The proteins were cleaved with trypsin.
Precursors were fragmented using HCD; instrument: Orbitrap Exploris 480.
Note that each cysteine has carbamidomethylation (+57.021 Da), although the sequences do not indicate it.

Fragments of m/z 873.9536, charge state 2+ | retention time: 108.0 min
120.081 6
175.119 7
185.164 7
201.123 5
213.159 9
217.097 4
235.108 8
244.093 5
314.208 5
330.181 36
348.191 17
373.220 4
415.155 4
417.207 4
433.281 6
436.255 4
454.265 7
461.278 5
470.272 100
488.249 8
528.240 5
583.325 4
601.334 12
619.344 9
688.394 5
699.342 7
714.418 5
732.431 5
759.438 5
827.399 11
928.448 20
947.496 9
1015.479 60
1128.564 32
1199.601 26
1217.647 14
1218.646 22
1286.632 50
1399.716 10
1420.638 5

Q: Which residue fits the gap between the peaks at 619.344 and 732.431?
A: Gap: 113.087 | Match: leucine or isoleucine (L/I) | Residue mass: 113.084

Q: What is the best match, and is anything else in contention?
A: {"FSLLSALSTQNDPPTR": "almost certain"}

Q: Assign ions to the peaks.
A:
* 120.081 = immonium F
* 175.119 = y1
* 201.123 = SL internal
* 217.097 = b2-H2O
* 235.108 = b2
* 314.208 = SLL internal
* 330.181 = b3-H2O
* 348.191 = b3
* 373.220 = y3
* 433.281 = a4
* 461.278 = b4
* 470.272 = y4
* 601.334 = b6-H2O
* 619.344 = b6
* 699.342 = y6
* 714.418 = b7-H2O
* 732.431 = b7
* 827.399 = y7
* 928.448 = y8
* 1015.479 = y9
* 1128.564 = y10
* 1199.601 = y11
* 1286.632 = y12
* 1399.716 = y13

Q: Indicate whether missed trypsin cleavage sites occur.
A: No missed cleavages.